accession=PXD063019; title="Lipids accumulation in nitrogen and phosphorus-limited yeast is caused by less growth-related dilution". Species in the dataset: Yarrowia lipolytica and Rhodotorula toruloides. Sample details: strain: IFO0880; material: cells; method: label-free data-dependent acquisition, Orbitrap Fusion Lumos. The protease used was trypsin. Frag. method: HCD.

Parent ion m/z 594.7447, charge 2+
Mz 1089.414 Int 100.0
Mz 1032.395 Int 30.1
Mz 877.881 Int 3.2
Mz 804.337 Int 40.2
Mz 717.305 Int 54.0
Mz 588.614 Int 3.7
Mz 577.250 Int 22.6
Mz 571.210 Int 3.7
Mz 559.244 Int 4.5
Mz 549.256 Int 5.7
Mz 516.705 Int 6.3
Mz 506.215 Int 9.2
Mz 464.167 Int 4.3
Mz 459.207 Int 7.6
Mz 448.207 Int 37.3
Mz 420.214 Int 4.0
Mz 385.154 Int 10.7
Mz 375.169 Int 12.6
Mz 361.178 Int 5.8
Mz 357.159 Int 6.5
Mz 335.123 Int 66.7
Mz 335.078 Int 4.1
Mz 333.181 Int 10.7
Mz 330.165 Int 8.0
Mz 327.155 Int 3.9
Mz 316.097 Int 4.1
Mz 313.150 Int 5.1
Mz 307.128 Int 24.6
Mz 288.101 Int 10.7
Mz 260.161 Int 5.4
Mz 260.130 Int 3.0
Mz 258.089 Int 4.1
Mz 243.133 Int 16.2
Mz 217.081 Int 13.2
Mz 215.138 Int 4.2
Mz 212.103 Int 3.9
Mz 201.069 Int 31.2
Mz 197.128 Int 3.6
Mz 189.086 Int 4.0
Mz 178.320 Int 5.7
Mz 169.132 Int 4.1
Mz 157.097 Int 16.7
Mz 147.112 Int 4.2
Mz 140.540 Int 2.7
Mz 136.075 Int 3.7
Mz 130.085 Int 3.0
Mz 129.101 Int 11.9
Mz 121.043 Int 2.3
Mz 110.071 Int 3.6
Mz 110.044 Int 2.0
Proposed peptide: VGC(nem)SPNMC(nem)K
Confidence: secure, 99%
Mods: N-ethylmaleimide on C3 and N-ethylmaleimide on C8
Theoretical neutral mass: 1187.4773 Da
Precursor error: -2.1 ppm
Explained intensity: 49%
Measured neutral mass: 1187.475 Da
Stretches of unproven order: P5-N6
Annotation:
Mz 1089.414 Int 100.0 [y8]
Mz 1032.395 Int 30.1 [y7]
Mz 877.881 Int 3.2 [n/a]
Mz 804.337 Int 40.2 [y6]
Mz 717.305 Int 54.0 [y5]
Mz 588.614 Int 3.7 [n/a]
Mz 577.250 Int 22.6 [n/a]
Mz 571.210 Int 3.7 [n/a]
Mz 559.244 Int 4.5 [n/a]
Mz 549.256 Int 5.7 [n/a]
Mz 516.705 Int 6.3 [y7²⁺]
Mz 506.215 Int 9.2 [y3]
Mz 464.167 Int 4.3 [n/a]
Mz 459.207 Int 7.6 [n/a]
Mz 448.207 Int 37.3 [n/a]
Mz 420.214 Int 4.0 [n/a]
Mz 385.154 Int 10.7 [b3]
Mz 375.169 Int 12.6 [y2]
Mz 361.178 Int 5.8 [n/a]
Mz 357.159 Int 6.5 [a3]
Mz 335.123 Int 66.7 [n/a]
Mz 335.078 Int 4.1 [n/a]
Mz 333.181 Int 10.7 [n/a]
Mz 330.165 Int 8.0 [n/a]
Mz 327.155 Int 3.9 [n/a]
Mz 316.097 Int 4.1 [int. C(nem)S]
Mz 313.150 Int 5.1 [n/a]
Mz 307.128 Int 24.6 [n/a]
Mz 288.101 Int 10.7 [int. C(nem)S-CO]
Mz 260.161 Int 5.4 [n/a]
Mz 260.130 Int 3.0 [n/a]
Mz 258.089 Int 4.1 [n/a]
Mz 243.133 Int 16.2 [n/a]
Mz 217.081 Int 13.2 [n/a]
Mz 215.138 Int 4.2 [n/a]
Mz 212.103 Int 3.9 [int. PN]
Mz 201.069 Int 31.2 [n/a]
Mz 197.128 Int 3.6 [n/a]
Mz 189.086 Int 4.0 [n/a]
Mz 178.320 Int 5.7 [n/a]
Mz 169.132 Int 4.1 [n/a]
Mz 157.097 Int 16.7 [b2]
Mz 147.112 Int 4.2 [y1]
Mz 140.540 Int 2.7 [n/a]
Mz 136.075 Int 3.7 [n/a]
Mz 130.085 Int 3.0 [y1-NH3]
Mz 129.101 Int 11.9 [a2]
Mz 121.043 Int 2.3 [n/a]
Mz 110.071 Int 3.6 [n/a]
Mz 110.044 Int 2.0 [n/a]